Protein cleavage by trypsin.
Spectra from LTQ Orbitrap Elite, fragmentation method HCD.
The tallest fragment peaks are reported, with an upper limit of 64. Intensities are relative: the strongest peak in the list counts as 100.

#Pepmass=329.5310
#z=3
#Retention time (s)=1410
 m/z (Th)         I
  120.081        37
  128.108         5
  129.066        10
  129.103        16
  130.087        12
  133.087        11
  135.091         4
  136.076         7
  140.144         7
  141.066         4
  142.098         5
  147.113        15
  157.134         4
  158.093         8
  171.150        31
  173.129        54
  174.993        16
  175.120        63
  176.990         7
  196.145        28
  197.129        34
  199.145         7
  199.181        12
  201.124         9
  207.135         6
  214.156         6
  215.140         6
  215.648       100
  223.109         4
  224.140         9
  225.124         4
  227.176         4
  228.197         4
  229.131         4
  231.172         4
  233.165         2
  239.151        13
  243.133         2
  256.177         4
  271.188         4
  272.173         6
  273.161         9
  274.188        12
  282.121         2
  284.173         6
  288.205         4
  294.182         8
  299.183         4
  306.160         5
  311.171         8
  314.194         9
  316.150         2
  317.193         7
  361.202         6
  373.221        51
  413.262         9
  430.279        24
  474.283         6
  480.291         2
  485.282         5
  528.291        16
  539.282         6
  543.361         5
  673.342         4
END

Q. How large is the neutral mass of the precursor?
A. By the relation M = (m/z − 1.00728) × 3, M is 985.571 Da.

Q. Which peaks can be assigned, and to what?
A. 215.65 y3++, 175.12 y1, 373.22 y6++, 528.29 y4-NH3, 413.26 y3-NH3, 314.19 y2-NH3, 273.16 y4++, 224.14 b2-H2O, 311.17 b3-H2O, 158.09 y1-NH3, 207.14 y3-NH3++, 214.16 a2, 539.28 b5-H2O, 225.12 b2-NH3, 316.15 internal-SLD

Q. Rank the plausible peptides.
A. QLSLDVRR
Assignment confidence: confident, 99%

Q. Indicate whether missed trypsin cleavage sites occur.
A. Missed cleavage count: 1; located after R7.

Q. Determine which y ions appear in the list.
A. y1, y3, y4 and y6.

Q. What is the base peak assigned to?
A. Ion y3++ is the peak at m/z 215.648: the last 3 residues (VRR), charge 2+.